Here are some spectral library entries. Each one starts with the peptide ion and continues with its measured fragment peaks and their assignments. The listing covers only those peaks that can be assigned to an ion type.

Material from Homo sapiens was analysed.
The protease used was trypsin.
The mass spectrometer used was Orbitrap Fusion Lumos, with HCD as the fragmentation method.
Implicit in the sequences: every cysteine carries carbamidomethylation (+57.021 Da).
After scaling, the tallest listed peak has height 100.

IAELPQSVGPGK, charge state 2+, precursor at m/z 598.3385
  (129.102,64) (y1-H2O)
  (130.086,34) (y1-NH3)
  (147.113,32) (y1)
  (157.133,54) (a2)
  (185.128,78) (b2)
  (204.134,22) (y2)
  (254.150,37) (internal VGP)
  (284.160,82) (y3-NH3)
  (301.188,100) (y3)
  (314.171,80) (b3)
  (358.209,29) (y4)
  (544.308,29) (y6)
  (769.424,100) (y8)
  (1082.584,21) (y11)
How sure: 0.99

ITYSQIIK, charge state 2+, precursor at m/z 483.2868
  (101.071,28) (immonium Q)
  (129.102,26) (y1-H2O)
  (130.086,13) (y1-NH3)
  (136.075,100) (immonium Y)
  (147.112,30) (y1)
  (187.144,51) (a2)
  (197.129,15) (b2-H2O)
  (215.139,22) (b2)
  (260.197,17) (y2)
  (329.182,21) (internal SQI)
  (361.152,20) (internal YSQ-H2O)
  (373.281,15) (y3)
  (379.161,22) (internal YSQ)
  (480.208,14) (internal TYSQ)
  (492.247,16) (internal YSQI)
  (588.370,25) (y5)
  (593.295,17) (b5)
  (751.434,38) (y6)
  (852.479,34) (y7)
How sure: 0.99

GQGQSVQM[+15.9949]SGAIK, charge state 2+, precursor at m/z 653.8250
  (129.102,17) (y1-H2O)
  (130.086,18) (y1-NH3)
  (147.113,32) (y1)
  (158.092,11) (a2)
  (169.061,49) (b2-NH3)
  (186.087,100) (b2)
  (226.082,8) (b3-NH3)
  (243.108,25) (b3)
  (260.196,11) (y2)
  (354.137,10) (b4-NH3)
  (363.136,8) (internal QM[+15.9949]S)
  (388.256,13) (y4)
  (475.287,25) (y5)
  (622.323,29) (y6)
  (686.384,35) (y7-CH4SO)
  (732.371,13) (y7-H2O)
  (733.357,24) (y7-NH3)
  (750.380,38) (y7)
  (785.454,19) (y8-CH4SO)
  (849.453,24) (y8)
  (872.485,63) (y9-CH4SO)
  (936.482,60) (y9)
  (1057.563,32) (y11-CH4SO)
  (1121.563,29) (y11)
How sure: 0.99

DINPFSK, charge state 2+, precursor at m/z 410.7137
  (88.039,5) (a1)
  (120.081,14) (immonium F)
  (129.102,9) (y1-H2O)
  (130.086,4) (y1-NH3)
  (147.113,8) (y1)
  (184.110,2) (internal NP-CO)
  (201.123,100) (a2)
  (207.114,2) (internal FS-CO)
  (211.107,2) (b2-H2O)
  (212.103,4) (internal NP)
  (216.134,5) (y2-H2O)
  (217.134,9) (internal PF-CO)
  (228.134,2) (internal IN)
  (229.119,5) (b2)
  (234.145,20) (y2)
  (235.109,2) (internal FS)
  (245.128,9) (internal PF)
  (332.162,6) (internal PFS)
  (359.172,8) (internal NPF)
  (363.205,1) (y3-H2O)
  (381.215,11) (y3)
  (460.257,2) (y4-H2O)
  (478.268,18) (y4)
  (574.301,3) (y5-H2O)
  (575.288,4) (y5-NH3)
  (592.313,8) (y5)
How sure: 0.99